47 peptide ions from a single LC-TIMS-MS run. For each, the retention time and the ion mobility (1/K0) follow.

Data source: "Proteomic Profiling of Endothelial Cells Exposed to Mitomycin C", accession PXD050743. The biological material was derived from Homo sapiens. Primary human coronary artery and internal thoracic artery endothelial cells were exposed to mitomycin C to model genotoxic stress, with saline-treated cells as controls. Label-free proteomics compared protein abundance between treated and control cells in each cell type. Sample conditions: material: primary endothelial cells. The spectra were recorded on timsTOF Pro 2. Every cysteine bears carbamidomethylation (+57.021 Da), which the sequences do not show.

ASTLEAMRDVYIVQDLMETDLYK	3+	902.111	61.0	1.059
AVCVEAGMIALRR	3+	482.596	31.0	0.788
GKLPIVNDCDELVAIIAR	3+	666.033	54.7	0.907
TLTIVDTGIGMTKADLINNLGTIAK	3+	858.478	57.8	1.072
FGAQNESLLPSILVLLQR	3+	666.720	63.4	0.924
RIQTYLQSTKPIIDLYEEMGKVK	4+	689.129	51.3	0.941
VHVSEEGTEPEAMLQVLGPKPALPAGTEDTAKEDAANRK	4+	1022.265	40.7	1.144
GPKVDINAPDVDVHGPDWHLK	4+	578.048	34.9	0.842
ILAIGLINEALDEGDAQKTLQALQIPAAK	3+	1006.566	61.6	1.139
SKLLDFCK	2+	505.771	21.1	0.818
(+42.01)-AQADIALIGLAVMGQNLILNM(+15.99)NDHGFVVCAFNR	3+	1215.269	64.2	1.262
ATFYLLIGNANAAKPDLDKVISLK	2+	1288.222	55.6	1.396
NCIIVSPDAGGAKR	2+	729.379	15.7	0.995
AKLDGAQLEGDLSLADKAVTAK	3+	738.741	39.3	1.015
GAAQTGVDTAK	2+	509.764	12.2	0.829
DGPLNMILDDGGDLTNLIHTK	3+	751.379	61.0	0.967
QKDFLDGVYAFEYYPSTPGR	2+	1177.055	51.3	1.248
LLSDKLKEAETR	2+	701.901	14.8	1.017
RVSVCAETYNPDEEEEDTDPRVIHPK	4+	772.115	20.6	0.922
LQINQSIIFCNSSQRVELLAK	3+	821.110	49.6	1.019
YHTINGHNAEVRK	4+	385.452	6.4	0.680
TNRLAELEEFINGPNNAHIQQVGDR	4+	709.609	45.7	0.892
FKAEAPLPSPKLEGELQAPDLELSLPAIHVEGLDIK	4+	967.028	59.5	1.127
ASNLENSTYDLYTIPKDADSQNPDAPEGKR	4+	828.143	31.3	0.993
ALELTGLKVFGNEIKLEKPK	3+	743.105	46.6	0.991
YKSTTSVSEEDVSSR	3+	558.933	9.3	0.807
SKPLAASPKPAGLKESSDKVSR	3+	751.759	9.8	0.990
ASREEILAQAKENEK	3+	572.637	10.7	0.860
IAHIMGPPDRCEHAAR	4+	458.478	10.7	0.803
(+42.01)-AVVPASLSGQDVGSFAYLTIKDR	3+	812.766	57.4	1.066
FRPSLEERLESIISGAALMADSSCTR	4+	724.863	60.5	0.981
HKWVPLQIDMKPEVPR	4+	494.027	35.5	0.841
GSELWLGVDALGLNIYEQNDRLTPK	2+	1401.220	59.9	1.409
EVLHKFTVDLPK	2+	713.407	29.3	1.013
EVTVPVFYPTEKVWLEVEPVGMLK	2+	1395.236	61.2	1.400
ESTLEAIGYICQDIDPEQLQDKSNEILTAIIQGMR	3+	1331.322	63.4	1.196
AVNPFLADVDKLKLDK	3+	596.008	45.3	0.833
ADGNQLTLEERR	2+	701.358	12.2	0.985
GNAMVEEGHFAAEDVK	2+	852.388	20.3	1.114
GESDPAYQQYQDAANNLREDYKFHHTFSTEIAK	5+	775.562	36.2	0.980
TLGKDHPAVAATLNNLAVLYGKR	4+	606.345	41.3	0.939
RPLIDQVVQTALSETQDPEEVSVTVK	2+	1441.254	57.4	1.361
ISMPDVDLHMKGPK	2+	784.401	31.3	1.048
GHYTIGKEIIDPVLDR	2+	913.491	34.2	1.138
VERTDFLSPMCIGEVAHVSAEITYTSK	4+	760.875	53.7	0.979
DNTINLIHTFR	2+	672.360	35.5	1.000
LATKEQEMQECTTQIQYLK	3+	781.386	25.7	0.894